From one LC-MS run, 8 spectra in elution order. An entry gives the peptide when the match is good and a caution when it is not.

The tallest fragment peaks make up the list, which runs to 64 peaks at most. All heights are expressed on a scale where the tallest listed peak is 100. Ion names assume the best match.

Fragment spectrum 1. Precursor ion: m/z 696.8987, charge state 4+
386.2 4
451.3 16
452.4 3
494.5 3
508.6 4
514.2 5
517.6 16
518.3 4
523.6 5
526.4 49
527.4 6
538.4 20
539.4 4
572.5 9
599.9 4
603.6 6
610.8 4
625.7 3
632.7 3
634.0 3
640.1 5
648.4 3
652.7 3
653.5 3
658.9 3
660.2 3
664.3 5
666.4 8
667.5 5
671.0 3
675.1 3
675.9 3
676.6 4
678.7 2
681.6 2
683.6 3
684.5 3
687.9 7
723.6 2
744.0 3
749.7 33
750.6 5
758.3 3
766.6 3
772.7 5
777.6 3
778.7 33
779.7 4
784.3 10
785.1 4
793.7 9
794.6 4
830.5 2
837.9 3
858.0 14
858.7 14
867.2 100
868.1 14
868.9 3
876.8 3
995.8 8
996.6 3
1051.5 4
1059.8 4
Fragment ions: 451.3 [y1] | 452.4 [y1 M+1] | 526.4 [y6++] | 538.4 [y2] | 539.4 [y2 M+1] | 666.4 [y3] | 749.7 [b8++] | 793.7 [b9++] | 858.0 [b10-H2O++] | 867.2 [b10++] | 995.8 [b12++] | 1051.5 [y6]
Top candidate: (+304.21)-K(+304.21)LPVGFTFSFPC(+57.02)QQSK(+304.21) isolated at M+1 [99%]
Source protein: Hexokinase-1 (HK1, P19367) | Neutral mass: 2783.566 Da (M+1 peak)

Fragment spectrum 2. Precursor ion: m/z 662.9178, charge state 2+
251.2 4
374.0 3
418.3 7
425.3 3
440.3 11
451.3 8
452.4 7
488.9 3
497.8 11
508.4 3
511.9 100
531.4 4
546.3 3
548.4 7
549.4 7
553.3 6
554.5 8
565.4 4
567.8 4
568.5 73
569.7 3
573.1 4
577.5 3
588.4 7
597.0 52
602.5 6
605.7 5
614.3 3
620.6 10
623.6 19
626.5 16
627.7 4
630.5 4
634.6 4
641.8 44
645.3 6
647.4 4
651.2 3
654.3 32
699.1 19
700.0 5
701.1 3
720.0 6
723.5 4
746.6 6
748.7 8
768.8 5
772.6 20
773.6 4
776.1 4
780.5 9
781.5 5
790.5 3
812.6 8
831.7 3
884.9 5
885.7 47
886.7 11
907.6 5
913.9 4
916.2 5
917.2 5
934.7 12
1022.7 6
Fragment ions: 418.3 [b1] | 440.3 [y4] | 511.9 [b7++] | 531.4 [b2] | 553.3 [y5] | 568.5 [b8++] | 597.0 [b9++] | 602.5 [b3] | 654.3 [precursor-H2O++] | 723.5 [y7] | 772.6 [b5] | 773.6 [b5 M+1] | 885.7 [b6] | 886.7 [b6 M+1] | 907.6 [y9] | 1022.7 [b7]
Top candidate: (+304.21)-ILAGILHLGN [90%]; alternatively (+304.21)-LLAGILHLGN [5%]
I/L variants: identical fragment masses.
Mass error: +0.9 ppm | Neutral mass: 1323.821 Da

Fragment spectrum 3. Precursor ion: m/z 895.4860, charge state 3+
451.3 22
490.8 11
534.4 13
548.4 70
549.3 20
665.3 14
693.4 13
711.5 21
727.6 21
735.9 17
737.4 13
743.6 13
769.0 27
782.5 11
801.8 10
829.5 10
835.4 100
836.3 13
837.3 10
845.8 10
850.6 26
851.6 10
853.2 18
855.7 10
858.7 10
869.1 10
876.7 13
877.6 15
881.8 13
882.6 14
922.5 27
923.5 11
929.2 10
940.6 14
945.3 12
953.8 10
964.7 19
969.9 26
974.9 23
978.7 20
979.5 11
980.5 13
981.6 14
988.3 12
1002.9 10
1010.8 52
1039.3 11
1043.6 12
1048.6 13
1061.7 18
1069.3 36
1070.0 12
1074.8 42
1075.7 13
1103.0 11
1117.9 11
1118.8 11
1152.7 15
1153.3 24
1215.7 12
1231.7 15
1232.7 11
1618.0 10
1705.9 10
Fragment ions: 451.3 [y1] | 490.8 [y6++] | 534.4 [y7++] | 548.4 [y2] | 549.3 [y2 M+1] | 711.5 [y3] | 727.6 [y10++] | 737.4 [b6] | 782.5 [y4] | 853.2 [b15++] | 922.5 [b8] | 923.5 [b8 M+1] | 974.9 [y15++] | 978.7 [b18-H2O++] | 980.5 [y6] | 1048.6 [y16++] | 1069.3 [b19++] | 1117.9 [b20++] | 1152.7 [y18-H2O++] | 1231.7 [b11] | 1232.7 [b11 M+1] | 1618.0 [b14]
Top candidate: NFTNLFGQPLVC(+57.02)LLSPTAYPK(+304.21) [99%]
Mass error: -0.2 ppm | Source protein: Protein SCAI (SCAI, Q8N9R8) | Neutral mass: 2683.436 Da

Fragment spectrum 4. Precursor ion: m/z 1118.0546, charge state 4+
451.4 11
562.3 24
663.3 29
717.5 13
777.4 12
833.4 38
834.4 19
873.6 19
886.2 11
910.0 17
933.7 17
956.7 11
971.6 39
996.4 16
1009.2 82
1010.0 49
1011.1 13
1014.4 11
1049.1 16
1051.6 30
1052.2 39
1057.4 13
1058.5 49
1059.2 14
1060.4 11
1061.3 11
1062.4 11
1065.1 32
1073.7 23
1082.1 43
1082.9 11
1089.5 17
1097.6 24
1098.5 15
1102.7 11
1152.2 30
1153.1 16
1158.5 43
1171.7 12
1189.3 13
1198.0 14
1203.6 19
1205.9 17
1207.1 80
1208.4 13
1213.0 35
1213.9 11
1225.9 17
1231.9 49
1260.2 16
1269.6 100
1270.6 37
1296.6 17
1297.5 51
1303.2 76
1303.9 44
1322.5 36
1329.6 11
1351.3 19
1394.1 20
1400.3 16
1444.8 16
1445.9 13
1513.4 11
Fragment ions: 562.3 [y5 or b2] | 663.3 [y6] | 833.4 [y8] | 834.4 [y8 M+1] | 996.4 [y9] | 1009.2 [b24+++] | 1097.6 [y10] | 1098.5 [y10 M+1] | 1296.6 [y12] | 1329.6 [y24++]
Top candidate: (+304.21)-C(+57.02)PHPLTFDVNNPLHLDYVM(+15.99)AAANLFAQTYGLTGSQDR isolated at M+2 [85%]
Source protein: Ubiquitin-like modifier-activating enzyme 1 (UBA1, P22314) | Neutral mass: 4468.189 Da (M+2 peak)

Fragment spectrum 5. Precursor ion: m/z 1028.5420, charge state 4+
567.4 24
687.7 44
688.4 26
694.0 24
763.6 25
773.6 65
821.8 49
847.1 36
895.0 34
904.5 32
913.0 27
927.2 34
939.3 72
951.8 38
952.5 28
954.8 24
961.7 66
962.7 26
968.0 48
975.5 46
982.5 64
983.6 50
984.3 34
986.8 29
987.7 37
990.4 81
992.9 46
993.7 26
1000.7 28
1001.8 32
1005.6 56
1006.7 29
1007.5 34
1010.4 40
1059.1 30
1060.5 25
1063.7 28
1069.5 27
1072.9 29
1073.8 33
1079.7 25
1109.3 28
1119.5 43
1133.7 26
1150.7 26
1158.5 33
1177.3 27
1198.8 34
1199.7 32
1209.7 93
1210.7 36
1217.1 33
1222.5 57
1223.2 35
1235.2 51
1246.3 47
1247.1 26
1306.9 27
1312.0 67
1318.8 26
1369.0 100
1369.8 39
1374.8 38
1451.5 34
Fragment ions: 567.4 [b7++] | 773.6 [y7] | 904.5 [y8] | 913.0 [y21+++] | 1005.6 [y9] | 1006.7 [y9 M+1] | 1133.7 [b7] | 1209.7 [y11] | 1210.7 [y11 M+1] | 1235.2 [b18++] | 1312.0 [y20++] | 1369.0 [y21++] | 1374.8 [b9] | 1451.5 [b19++]
Top candidate: (+304.21)-LLENEETQINGFC(+57.02)IIENFK(+304.21)GFTMQQAASLR isolated at M+1 [85%]
Source protein: Retinaldehyde-binding protein 1 (RLBP1, P12271) | Neutral mass: 4110.139 Da (M+1 peak)

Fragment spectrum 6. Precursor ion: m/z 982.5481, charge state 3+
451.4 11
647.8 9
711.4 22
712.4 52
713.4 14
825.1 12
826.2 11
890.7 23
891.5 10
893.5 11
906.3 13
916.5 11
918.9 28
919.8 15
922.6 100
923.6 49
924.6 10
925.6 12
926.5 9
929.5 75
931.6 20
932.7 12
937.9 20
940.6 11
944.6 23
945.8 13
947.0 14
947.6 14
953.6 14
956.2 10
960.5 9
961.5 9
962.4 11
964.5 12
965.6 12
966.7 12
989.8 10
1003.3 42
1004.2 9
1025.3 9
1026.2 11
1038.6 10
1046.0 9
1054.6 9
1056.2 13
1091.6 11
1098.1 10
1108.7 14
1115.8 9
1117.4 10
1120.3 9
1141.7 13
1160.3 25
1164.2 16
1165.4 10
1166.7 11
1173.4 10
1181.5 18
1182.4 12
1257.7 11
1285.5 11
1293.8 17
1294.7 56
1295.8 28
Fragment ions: 712.4 [y6] | 713.4 [y6 M+1] | 825.1 [b12-H2O++] | 890.7 [b13++] | 922.6 [y8] | 923.6 [y8 M+1] | 931.6 [b5] | 932.7 [b5 M+1] | 953.6 [b15-H2O++] | 1003.3 [b16-H2O++] | 1091.6 [y10-NH3] | 1108.7 [y10] | 1117.4 [b18++] | 1294.7 [b8] | 1295.8 [b8 M+1]
Top candidate: (+304.21)-WLVEVSYLPMSGLGSVPIPLQQAR isolated at M+1 [90%]
Source protein: Nesprin-1 (SYNE1, Q8NF91) | Neutral mass: 2944.622 Da (M+1 peak)

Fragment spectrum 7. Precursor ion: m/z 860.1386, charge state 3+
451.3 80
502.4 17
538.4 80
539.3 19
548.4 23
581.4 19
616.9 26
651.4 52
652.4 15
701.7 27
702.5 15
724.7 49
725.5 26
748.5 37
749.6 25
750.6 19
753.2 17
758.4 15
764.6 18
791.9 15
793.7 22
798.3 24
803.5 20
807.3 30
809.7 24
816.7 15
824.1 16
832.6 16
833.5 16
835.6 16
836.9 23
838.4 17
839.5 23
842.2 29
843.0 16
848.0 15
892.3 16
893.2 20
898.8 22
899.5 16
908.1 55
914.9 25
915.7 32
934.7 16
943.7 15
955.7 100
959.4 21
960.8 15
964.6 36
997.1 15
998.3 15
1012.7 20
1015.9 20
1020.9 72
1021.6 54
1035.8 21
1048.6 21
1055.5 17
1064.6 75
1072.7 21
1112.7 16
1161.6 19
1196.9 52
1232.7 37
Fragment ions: 451.3 [y1] | 538.4 [y2] | 539.3 [y2 M+1] | 581.4 [b9++] | 616.9 [b10++] | 651.4 [y3] | 652.4 [y3 M+1] | 764.6 [y4] | 807.3 [b13++] | 892.3 [b6] | 908.1 [b15++] | 955.7 [b16-H2O++] | 964.6 [b16++] | 1020.9 [b17++] | 1048.6 [b8] | 1064.6 [b18++] | 1112.7 [y7] | 1161.6 [b9] | 1232.7 [b10]
Top candidate: (+304.21)-N(+0.98)NAASEGVLASFFNSLLSK(+304.21) [50%]; alternatively (+304.21)-NN(+0.98)AASEGVLASFFNSLLSK(+304.21) [35%]
The doubt is over which residue is modified.
Source protein: Cytoplasmic dynein 1 light intermediate chain 2 (DYNC1LI2, O43237) | Neutral mass: 2577.394 Da

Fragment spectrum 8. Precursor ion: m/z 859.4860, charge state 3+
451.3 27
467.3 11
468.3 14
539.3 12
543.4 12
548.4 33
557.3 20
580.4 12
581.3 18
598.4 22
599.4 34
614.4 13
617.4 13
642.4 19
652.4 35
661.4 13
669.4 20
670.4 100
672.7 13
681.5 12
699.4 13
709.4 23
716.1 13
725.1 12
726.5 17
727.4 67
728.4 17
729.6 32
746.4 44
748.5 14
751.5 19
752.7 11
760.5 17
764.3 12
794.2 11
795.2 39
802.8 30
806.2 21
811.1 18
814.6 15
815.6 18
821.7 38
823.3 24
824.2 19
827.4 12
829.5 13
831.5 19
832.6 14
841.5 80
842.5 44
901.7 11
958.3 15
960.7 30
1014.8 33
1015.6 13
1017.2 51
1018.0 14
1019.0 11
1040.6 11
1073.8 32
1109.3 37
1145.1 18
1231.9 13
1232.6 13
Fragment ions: 543.4 [y5] | 709.4 [y7-H2O] | 725.1 [b11++] | 727.4 [y7] | 728.4 [y7 M+1] | 729.6 [y14++] | 751.5 [b12-H2O++] | 760.5 [b5 or b12++] | 811.1 [b13++] | 815.6 [y16++] | 960.7 [b16++] | 1017.2 [b17++] | 1073.8 [b18++] | 1109.3 [b19++]
Top candidate: (+304.21)-ALLASWATQDSATLDALLAALR isolated at M+1 [90%]
Source protein: Tumor necrosis factor receptor superfamily member 16 (NGFR, P08138) | Neutral mass: 2575.436 Da (M+1 peak)

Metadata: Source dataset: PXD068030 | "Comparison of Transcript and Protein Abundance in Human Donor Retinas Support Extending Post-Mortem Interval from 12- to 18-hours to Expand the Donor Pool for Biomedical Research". Source species: Homo sapiens. Conditions of this sample: material: retina (macular punch inferior to fovea); mixed in multiplex: post-mortem interval 12 h and 18 h, 7 donors; fraction: high pH fraction 40% acetonitrile. Digestion of the proteins employed trypsin. How were the spectra acquired? On Orbitrap Eclipse, using CID. The fragment scans are low resolution (about ±0.5 m/z).